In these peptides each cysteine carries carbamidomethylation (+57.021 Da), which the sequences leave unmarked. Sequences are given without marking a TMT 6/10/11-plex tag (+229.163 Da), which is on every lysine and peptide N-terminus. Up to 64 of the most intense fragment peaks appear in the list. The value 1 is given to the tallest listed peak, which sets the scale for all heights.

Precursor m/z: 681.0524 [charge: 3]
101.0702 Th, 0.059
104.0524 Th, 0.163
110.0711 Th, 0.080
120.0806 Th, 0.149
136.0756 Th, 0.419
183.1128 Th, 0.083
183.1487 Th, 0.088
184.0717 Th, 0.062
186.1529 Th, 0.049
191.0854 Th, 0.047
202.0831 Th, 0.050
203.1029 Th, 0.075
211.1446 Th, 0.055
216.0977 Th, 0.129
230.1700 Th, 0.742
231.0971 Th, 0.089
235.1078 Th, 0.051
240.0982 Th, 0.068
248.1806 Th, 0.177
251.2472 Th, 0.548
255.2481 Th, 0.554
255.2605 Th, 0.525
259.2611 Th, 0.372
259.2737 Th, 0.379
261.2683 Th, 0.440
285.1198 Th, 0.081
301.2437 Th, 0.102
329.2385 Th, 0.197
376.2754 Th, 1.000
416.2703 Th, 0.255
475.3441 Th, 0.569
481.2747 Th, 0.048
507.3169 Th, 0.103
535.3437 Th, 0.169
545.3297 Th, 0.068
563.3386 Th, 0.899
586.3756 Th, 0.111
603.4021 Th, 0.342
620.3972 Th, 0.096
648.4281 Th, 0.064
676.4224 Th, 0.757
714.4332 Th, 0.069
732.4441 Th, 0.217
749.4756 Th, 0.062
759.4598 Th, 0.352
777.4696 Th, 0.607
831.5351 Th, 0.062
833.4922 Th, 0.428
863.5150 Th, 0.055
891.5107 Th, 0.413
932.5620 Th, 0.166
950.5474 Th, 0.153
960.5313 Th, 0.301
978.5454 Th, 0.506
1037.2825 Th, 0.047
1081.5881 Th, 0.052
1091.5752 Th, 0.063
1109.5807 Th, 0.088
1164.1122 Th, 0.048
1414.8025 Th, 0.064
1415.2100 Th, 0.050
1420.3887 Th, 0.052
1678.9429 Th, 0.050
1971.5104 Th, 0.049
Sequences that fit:
- VSFLTNSMVTEQVK (prob. 0.99)
Molecular formula: C85[13C]8H155N19[15N]2O27S | Calculated monoisotopic mass: 2040.1331 Da | Bond coverage: 13 of 13 | From protein: C2 domain-containing protein (MGAL_10B067015, A0A8B6FZ76) | Protein positions: 549-562 | Species: Mytilus galloprovincialis
Identified fragments:
y1	376.2754
b3	563.3386
b4	676.4224
intact tag	230.1700
b5	777.4696
y2	475.3441
b7	978.5454
y5	833.4922
b6	891.5107
b5-H2O	759.4598
y3	603.4021
b7-H2O	960.5313
b2	416.2703
y4	732.4441
b1	329.2385
a3	535.3437
y6	932.5620
immonium M	104.0524
a7	950.5474
immonium F	120.0806
int(TN)	216.0977
y3-NH3	586.3756
a1	301.2437
int(TE)	231.0971
b8	1109.5807
int(TE-CO)	203.1029
y4-H2O	714.4332
b3-H2O	545.3297
a4	648.4281
b8-H2O	1091.5752
int(NS-H2O)	184.0717
a5	749.4756
immonium Q	101.0702
a6	863.5150
a8	1081.5881
int(SF)	235.1078
int(NS)	202.0831

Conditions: This one is from Mytilus galloprovincialis. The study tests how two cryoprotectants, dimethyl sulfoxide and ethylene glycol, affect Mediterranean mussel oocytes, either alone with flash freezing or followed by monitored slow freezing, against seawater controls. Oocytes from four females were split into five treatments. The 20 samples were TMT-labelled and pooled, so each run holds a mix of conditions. Conditions of this sample: material: oocytes; multiplexed conditions: seawater control, DMSO 1.5 M, ethylene glycol 1.5 M, each cryoprotectant with flash freezing or monitored slow freezing; fraction: 7. The digestion used trypsin. Run on LTQ Orbitrap Elite.